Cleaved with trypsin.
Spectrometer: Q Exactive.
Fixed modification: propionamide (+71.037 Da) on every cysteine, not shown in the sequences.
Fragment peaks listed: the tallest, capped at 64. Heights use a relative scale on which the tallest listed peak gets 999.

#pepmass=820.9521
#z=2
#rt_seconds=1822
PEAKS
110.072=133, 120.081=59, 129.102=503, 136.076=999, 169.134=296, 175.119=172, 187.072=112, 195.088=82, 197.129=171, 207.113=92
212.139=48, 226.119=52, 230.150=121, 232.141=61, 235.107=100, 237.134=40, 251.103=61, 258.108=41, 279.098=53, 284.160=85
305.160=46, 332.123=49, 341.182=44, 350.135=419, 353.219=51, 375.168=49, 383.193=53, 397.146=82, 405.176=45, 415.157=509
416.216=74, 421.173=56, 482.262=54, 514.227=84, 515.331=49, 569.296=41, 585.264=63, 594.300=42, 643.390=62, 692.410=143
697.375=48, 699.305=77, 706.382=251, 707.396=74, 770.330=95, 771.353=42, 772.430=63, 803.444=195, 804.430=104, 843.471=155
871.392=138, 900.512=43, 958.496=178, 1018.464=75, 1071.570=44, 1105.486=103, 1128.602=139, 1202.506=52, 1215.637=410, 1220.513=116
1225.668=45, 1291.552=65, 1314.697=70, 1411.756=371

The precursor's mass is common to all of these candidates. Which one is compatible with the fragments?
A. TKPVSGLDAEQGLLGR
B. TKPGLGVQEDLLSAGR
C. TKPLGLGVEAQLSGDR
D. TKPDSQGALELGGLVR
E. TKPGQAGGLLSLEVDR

Answer A: TKPVSGLDAEQGLLGR.

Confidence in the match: almost certain, 99%
What each peak is:
175.12 y1+
212.14 b2-H2O+
230.15 b2+
232.14 y2+
284.16 internal-PVS
341.18 internal-PVSG
515.33 y5+
569.30 internal-PVSGLD
643.39 y6+
697.38 y14-H2O++
706.38 y14++
772.43 y7+
843.47 y8+
958.50 y9+
1128.60 y11+
1215.64 y12+
1314.70 y13+
1411.76 y14+